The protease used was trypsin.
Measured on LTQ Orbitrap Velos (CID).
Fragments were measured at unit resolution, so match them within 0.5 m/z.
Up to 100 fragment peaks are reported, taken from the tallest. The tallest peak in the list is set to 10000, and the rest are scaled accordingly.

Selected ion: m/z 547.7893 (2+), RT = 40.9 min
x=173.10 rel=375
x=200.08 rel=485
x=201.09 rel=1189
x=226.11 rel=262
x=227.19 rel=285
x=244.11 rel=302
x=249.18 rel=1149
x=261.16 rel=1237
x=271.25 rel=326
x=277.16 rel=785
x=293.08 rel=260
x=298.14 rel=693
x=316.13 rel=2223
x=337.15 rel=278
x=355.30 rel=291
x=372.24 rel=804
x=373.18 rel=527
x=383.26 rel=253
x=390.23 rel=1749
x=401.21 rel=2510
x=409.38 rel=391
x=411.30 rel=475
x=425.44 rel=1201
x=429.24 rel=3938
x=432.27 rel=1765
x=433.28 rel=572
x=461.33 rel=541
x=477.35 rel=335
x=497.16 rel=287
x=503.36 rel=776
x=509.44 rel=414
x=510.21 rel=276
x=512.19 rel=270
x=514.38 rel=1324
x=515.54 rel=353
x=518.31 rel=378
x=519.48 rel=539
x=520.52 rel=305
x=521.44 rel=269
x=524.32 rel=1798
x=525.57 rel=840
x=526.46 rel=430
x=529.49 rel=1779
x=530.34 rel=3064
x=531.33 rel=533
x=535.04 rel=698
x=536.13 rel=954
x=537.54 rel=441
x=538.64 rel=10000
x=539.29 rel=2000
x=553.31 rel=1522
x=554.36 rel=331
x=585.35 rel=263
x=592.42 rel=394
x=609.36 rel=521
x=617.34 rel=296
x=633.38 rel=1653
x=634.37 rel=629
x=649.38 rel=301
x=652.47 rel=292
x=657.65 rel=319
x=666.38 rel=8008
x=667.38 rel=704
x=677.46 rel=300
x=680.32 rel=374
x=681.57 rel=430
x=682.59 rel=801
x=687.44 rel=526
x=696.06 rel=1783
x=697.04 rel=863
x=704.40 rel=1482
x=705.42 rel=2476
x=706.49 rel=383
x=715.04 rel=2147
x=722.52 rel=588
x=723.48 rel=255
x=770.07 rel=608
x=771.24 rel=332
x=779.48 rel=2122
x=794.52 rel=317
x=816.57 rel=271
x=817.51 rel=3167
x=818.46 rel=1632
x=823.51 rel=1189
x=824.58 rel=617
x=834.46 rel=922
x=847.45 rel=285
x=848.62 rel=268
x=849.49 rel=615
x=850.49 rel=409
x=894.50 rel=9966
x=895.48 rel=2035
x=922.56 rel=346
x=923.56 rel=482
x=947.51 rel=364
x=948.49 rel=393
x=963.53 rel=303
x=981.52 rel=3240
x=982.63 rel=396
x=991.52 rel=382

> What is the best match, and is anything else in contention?
ISDILYENK
Confidence: high, 99%

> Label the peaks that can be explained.
173.10 is a2; 201.09 is b2; 244.11 is y2-NH3; 261.16 is y2; 298.14 is b3-H2O; 316.13 is b3; 372.24 is y3-H2O; 390.23 is y3; 411.30 is b4-H2O; 429.24 is b4; 514.38 is a5; 524.32 is b5-H2O; 538.64 is p-H2O^2; 553.31 is y4; 554.36 is y4 M+1; 649.38 is y5-NH3; 666.38 is y5; 667.38 is y5 M+1; 677.46 is a6; 687.44 is b6-H2O; 705.42 is b6; 706.49 is b6 M+1; 779.48 is y6; 834.46 is b7; 894.50 is y7; 895.48 is y7 M+1; 948.49 is b8; 963.53 is y8-H2O; 981.52 is y8; 982.63 is y8 M+1

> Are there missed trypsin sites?
No missed cleavages.

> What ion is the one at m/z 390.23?
The peak at m/z 390.23 comes from y3, that is, the last 3 residues (ENK), charge 1+.